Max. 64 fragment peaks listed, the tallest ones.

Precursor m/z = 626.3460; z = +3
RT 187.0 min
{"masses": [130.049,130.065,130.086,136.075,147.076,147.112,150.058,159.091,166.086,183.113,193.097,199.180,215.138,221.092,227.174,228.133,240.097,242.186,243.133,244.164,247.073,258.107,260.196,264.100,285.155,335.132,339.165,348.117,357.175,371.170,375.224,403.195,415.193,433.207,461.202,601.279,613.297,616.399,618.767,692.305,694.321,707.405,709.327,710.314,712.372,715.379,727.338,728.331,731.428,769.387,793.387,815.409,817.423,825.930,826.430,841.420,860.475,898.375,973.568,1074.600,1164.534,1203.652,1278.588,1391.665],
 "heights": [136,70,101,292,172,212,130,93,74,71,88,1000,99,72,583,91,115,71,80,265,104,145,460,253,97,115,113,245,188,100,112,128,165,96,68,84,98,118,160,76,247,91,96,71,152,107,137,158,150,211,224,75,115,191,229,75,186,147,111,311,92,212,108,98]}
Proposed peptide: LLLNGYETLEDLKDIK
Confidence: firm
Modified residues: none
Formula: C85H141N19O28
Mass error: -1.7 ppm
Cleavages seen: 11 of 15
Organism: Homo sapiens
Precursor neutral mass: 1876.016 Da
Residues whose order the peaks leave open: G5-Y6, T8-L9, L12-K13
Ions assigned: 199.180 a2, 227.174 b2, 260.196 y2, 1074.600 y9, 136.075 Y immonium, 826.430 y14++ M+1, 147.112 y1, 1203.652 y10, 769.387 y13++, 825.930 y14++, 860.475 y7, 712.372 y12++, 731.428 y6, 616.399 y5, 817.423 y14-NH3++, 335.132 int. NGY, 375.224 y3, 130.086 y1-NH3, 215.138 int. TL, 285.155 int. LNG, 228.133 int. LN, 193.097 int. GY-CO, 243.133 int. LE, 221.092 int. GY, 242.186 y2-H2O

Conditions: The sample under study is from Homo sapiens. Recorded for this sample: strain: K562; treatment: none (nuclear proteome); extract: nuclear extract, FASP digest; method: label-free, UPS2 spike-in. The experiment used HCD for fragmentation.